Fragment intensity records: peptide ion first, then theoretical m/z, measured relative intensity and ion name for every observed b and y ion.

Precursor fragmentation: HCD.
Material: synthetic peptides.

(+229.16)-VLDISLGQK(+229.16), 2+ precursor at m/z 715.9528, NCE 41
[
329.239,0.47 b1
376.276,0.26 y1
442.323,0.16 b2
504.334,0.10 y2
557.350,1.00 b3
561.356,0.34 y3
670.434,0.18 b4
674.440,0.15 y4
757.466,0.25 b5
761.472,0.24 y5
870.550,0.06 b6
874.556,0.17 y6
927.571,0.07 b7
989.583,0.09 y7
1055.630,0.03 b8
1102.667,0.10 y8
]

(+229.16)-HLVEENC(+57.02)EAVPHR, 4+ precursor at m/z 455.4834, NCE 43
[
156.593,0.02 y2²⁺
175.119,0.60 y1
184.118,0.02 b1²⁺
205.119,0.11 y3²⁺
240.660,0.06 b2²⁺
290.194,0.14 b3²⁺
312.178,0.20 y2
354.716,0.29 b4²⁺
367.229,0.82 b1
409.231,1.00 y3
419.237,0.25 b5²⁺
476.258,0.15 b6²⁺
480.313,0.78 b2
508.299,0.13 y4
556.274,0.05 b7²⁺
579.382,0.43 b3
708.424,0.25 b4
837.467,0.12 b5
868.409,0.01 y7
951.510,0.10 b6
]

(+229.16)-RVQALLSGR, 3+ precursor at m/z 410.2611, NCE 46
[
175.119,1.00 y1
193.639,0.38 b1²⁺
232.140,0.20 y2
243.174,0.06 b2²⁺
307.203,0.46 b3²⁺
319.172,0.73 y3
342.721,0.33 b4²⁺
386.271,0.15 b1
399.263,0.24 b5²⁺
432.257,0.71 y4
455.805,0.02 b6²⁺
485.340,0.65 b2
499.321,0.05 b7²⁺
545.341,0.26 y5
613.398,0.19 b3
616.378,0.22 y6
684.435,0.19 b4
744.436,0.11 y7
797.519,0.08 b5
843.505,0.08 y8
]

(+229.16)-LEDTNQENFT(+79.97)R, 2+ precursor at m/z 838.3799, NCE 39
[
175.119,0.64 y1
343.254,0.46 b1
472.297,0.42 b2
587.324,1.00 b3
688.371,0.26 b4
802.414,0.32 b5
930.473,0.19 b6
1059.516,0.16 b7
1173.558,0.10 b8
]

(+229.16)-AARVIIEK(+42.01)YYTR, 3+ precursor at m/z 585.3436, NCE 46
[
175.119,1.00 y1
264.676,0.56 b3²⁺
276.167,0.19 y2
301.207,0.42 b1
314.211,0.08 b4²⁺
370.753,0.13 b5²⁺
372.244,0.36 b2
427.295,0.12 b6²⁺
439.230,0.23 y3
491.816,0.45 b7²⁺
528.346,0.06 b3
576.869,0.35 b8²⁺
602.293,0.29 y4
740.498,0.05 b5
772.399,0.35 y5
901.441,0.30 y6
982.625,0.21 b7
1014.525,0.28 y7
1127.609,0.17 y8
1152.730,0.05 b8
1226.678,0.10 y9
]

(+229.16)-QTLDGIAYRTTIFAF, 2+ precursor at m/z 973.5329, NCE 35
[
166.086,0.08 y1
237.123,0.09 y2
358.229,0.72 b1
384.192,0.03 y3
459.276,0.39 b2
572.361,0.17 b3
624.351,0.13 b9²⁺
674.875,0.03 b10²⁺
687.387,1.00 b4
699.371,0.03 y6
725.399,0.18 b11²⁺
744.409,0.24 b5
781.941,0.21 b12²⁺
855.472,0.46 y7
857.493,0.35 b6
890.993,0.22 b14²⁺
928.530,0.38 b7
1018.536,0.08 y8
1089.573,0.14 y9
1091.593,0.12 b8
1202.657,0.06 y10
1259.678,0.97 y11
1374.705,0.18 y12
1487.789,0.10 y13
1588.837,0.18 y14
]

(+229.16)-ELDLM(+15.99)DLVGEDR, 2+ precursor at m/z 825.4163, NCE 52
[
175.119,1.00 y1
290.146,0.38 y2
359.213,0.74 b1
419.188,0.02 y3
472.297,0.17 b2
476.210,0.07 y4
575.278,0.04 y5
587.324,0.69 b3
688.362,0.14 y6
700.408,0.10 b4
803.389,0.02 y7
]

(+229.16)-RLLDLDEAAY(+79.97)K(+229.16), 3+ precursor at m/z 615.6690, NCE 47
[
193.639,0.18 b1²⁺
250.181,0.06 b2²⁺
306.723,0.06 b3²⁺
345.675,0.07 y3²⁺
364.237,1.00 b4²⁺
376.276,0.57 y1
386.271,0.15 b1
420.779,0.06 b5²⁺
478.292,0.76 b6²⁺
499.355,0.03 b2
542.814,0.14 b7²⁺
578.332,0.05 b8²⁺
612.439,0.04 b3
619.305,0.24 y2
690.343,0.15 y3
727.466,0.20 b4
761.380,0.07 y4
840.550,0.03 b5
955.577,0.14 b6
1084.620,0.04 b7
]

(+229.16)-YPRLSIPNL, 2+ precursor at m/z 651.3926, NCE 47
[
132.102,0.05 y1
246.145,0.24 y2
343.198,0.27 y3
380.239,0.06 b4²⁺
393.234,1.00 b1
423.755,0.28 b5²⁺
455.279,0.01 y8²⁺
456.282,0.02 y4
480.297,0.03 b6²⁺
490.286,0.04 b2
528.824,0.03 b7²⁺
585.845,0.01 b8²⁺
646.387,0.06 b3
759.471,0.03 b4
846.503,0.08 b5
909.552,0.06 y8
]

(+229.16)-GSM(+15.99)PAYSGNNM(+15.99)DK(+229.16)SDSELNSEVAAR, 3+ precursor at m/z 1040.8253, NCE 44
[
175.119,0.81 y1
246.156,0.14 y2
287.192,0.41 b1
317.193,0.21 y3
374.224,0.99 b2
416.262,0.49 y4
521.259,0.24 b3
545.304,0.13 y5
632.336,0.17 y6
689.349,0.07 b5
746.379,0.17 y7
817.931,0.22 y13²⁺
852.412,0.05 b6
859.463,0.35 y8
875.444,0.17 y14²⁺
939.444,0.02 b7
988.506,0.16 y9
1075.538,1.00 y10
1190.565,0.24 y11
1216.563,0.05 y20²⁺
1277.597,0.20 y12
1288.586,0.04 b20²⁺
1634.855,0.04 y13
]

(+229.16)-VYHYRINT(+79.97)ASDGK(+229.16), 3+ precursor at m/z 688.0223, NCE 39
[
315.184,0.08 b3²⁺
329.239,0.42 b1
376.276,0.38 y1
433.297,1.00 y2
474.766,0.29 b5²⁺
492.302,0.20 b2
531.308,0.10 b6²⁺
548.324,0.12 y3
588.330,0.29 b7²⁺
629.361,0.28 b3
635.356,0.39 y4
706.393,0.46 y5
]